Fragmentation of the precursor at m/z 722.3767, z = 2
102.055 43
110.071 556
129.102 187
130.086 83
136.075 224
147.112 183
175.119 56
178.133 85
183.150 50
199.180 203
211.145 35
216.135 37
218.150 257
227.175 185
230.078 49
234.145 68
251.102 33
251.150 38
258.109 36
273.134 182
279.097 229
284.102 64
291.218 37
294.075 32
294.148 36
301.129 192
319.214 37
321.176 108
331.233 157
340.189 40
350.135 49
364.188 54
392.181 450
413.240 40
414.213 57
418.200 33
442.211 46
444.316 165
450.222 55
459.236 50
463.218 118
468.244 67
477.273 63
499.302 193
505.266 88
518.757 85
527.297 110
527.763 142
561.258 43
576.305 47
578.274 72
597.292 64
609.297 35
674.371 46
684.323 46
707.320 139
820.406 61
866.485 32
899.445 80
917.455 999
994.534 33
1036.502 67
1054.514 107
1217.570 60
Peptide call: LLYHPIEQESSK
Certainty: near certain, 99%
Next best: none
Mods: none
Formula: C65H102N16O21
Precursor error: -1.2 ppm
Explained intensity: 68%
Backbone bonds with an ion: 10 of 11
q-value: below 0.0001
Precursor neutral mass: 1442.739 Da
Explained peaks: E immonium = 102.06, H immonium = 110.07, y1-H2O+ = 129.10, y1-NH3+ = 130.09, Y immonium = 136.08, y1+ = 147.11, int PI-CO = 183.15, a2+ = 199.18, int PI = 211.15, y2-H2O+ = 216.14, b2+ = 227.18, y2+ = 234.15, int EQ = 258.11, int YH-CO = 273.13, int YH = 301.13, y3+ = 321.18, int PIE = 340.19, int LYH = 414.21, y4+ = 450.22, y8++ = 459.24, int PIEQ = 468.24, a4+ = 499.30, y9-H2O++ = 518.76, b4+ = 527.30, y9++ = 527.76, y5-NH3+ = 561.26, y5+ = 578.27, b10-NH3++ = 597.29, y10++ = 609.30, int PIEQES = 684.32, y6+ = 707.32, y7+ = 820.41, b7+ = 866.49, y8-H2O+ = 899.45, y8+ = 917.46, b8+ = 994.53, y9-H2O+ = 1036.50, y9+ = 1054.51, y10+ = 1217.57

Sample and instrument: Sample organism: Mytilus edulis. Sample details: material: digestive gland mitochondria; extract: phosphoprotein enrichment; treatment: hypoxia-reoxygenation (10 min anoxia, 15 min reoxygenation). Proteins were digested with trypsin. Spectrometer: Q Exactive.